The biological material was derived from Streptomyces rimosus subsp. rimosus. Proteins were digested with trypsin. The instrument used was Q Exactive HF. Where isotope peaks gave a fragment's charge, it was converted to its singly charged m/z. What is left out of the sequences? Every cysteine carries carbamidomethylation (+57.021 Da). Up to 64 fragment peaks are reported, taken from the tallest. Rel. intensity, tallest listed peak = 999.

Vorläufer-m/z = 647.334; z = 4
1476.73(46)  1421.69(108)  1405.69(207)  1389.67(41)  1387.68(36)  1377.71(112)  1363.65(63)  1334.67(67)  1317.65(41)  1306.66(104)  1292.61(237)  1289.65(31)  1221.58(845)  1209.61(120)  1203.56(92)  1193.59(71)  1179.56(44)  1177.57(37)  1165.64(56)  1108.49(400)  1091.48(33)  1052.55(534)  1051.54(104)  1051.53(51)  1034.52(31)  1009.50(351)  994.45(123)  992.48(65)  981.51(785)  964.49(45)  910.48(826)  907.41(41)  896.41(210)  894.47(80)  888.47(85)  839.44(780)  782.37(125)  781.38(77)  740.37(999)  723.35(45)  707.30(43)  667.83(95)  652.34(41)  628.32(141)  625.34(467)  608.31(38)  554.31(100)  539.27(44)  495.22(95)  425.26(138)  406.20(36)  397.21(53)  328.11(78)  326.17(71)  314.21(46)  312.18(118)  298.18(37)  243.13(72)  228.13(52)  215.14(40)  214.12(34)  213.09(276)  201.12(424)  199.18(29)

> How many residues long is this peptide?
24 residues in total.

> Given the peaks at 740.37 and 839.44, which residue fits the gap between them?
That is a gap of 99.07, so it matches valine (V) (residue mass 99.07).

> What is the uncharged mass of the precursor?
Result 2585.307 Da; calc: (m/z − 1.00728) × 4.

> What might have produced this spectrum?
1. SLLNSSLHELDPDIAAAVDAELHR - confident

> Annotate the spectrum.
740.37: y6
910.48: y8
839.44: y7
1052.55: y10
625.34: y5
201.12: b2
213.09: internal DP
425.26: y3
1209.61: b11
312.18: y2
1377.71: y13
1421.69: b13
1306.66: b12
495.22: internal HELD
328.11: internal DPD
243.13: internal EL
326.17: internal LDP
1165.64: y11
397.21: internal PDIA
228.13: internal LN
314.21: b3
723.35: y6-NH3
215.14: internal EL-CO
214.12: internal AAA
1289.65: b12-NH3

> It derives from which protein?
Serine hydroxymethyltransferase (glyA1, A0ABY3YXY0), residues 2 to 25.